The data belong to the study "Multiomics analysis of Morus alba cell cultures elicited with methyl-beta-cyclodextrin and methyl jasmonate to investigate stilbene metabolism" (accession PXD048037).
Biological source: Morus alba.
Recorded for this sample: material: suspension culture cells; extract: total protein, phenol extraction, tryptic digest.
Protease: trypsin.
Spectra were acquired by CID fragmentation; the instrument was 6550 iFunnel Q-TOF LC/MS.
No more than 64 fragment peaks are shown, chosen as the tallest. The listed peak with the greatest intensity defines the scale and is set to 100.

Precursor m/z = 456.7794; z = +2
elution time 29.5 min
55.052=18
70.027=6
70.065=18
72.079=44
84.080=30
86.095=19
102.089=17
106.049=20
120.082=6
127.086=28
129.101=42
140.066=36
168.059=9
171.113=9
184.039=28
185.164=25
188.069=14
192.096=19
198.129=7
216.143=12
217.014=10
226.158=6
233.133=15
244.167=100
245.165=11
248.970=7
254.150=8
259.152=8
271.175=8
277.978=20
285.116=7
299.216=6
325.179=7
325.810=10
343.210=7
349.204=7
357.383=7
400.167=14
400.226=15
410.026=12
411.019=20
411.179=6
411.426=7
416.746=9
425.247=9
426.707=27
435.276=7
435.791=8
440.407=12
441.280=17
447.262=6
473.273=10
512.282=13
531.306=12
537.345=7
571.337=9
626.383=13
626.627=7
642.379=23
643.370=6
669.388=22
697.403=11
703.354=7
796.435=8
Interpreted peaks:
70.065: immonium P
72.079: immonium V
84.080: immonium K-NH3
86.095: immonium L/I
129.101: y1-H2O
244.167: y2
254.150: b2-NH3
271.175: b2
441.280: b4
571.337: y5
642.379: y6
669.388: b6
Possible identities:
1. [Carbamyl]-VKAVIDPK - 55%
2. VK[Carbamyl]AVIDPK - 30%
Observed mass: 911.544 Da